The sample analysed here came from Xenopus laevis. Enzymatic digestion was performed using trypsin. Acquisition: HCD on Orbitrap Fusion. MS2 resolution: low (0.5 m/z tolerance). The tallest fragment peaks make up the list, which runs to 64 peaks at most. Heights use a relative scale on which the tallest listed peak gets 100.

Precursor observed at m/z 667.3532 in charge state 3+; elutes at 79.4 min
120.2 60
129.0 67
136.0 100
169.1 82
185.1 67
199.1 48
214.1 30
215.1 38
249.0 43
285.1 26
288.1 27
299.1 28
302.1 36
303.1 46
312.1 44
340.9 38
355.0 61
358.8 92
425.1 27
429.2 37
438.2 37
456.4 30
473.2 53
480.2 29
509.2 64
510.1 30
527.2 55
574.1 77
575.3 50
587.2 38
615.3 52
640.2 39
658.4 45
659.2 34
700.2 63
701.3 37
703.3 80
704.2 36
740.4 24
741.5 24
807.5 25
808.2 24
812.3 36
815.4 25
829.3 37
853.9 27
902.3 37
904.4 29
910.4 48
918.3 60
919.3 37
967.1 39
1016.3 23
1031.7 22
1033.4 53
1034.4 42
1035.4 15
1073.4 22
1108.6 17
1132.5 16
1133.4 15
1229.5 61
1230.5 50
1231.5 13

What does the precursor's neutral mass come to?
The expression (m/z − 1.00728) × 3 evaluates to 1999.038 Da.

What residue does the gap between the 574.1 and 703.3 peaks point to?
Delta = 129.2; match: glutamate (E) (residue mass 129.0).

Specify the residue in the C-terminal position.
R (arginine).

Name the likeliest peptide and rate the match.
{"LAAAMSILPVDSQETAVQR": "99%"}

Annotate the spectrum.
303.1 = y2; 473.2 = y4; 574.1 = y5; 703.3 = y6; 918.3 = y8; 1033.4 = y9; 1132.5 = y10; 1229.5 = y11; 615.3 = y11++; 185.1 = b2; 658.4 = b7; 285.1 = y2-H2O; 527.2 = b6-H2O; 904.4 = b18-H2O++; 299.1 = a4; 704.2 = y6 M+1; 919.3 = y8 M+1; 1034.4 = y9 M+1; 1230.5 = y11 M+1

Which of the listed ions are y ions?
y2, y4, y5, y6, y8, y9, y10 and y11.

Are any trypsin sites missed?
Count: 0.

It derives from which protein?
Protein transport protein Sec31A (XELAEV_18037117mg, A0A974CBZ2), residues 762 to 780 (other genes whose proteins hold it: 1).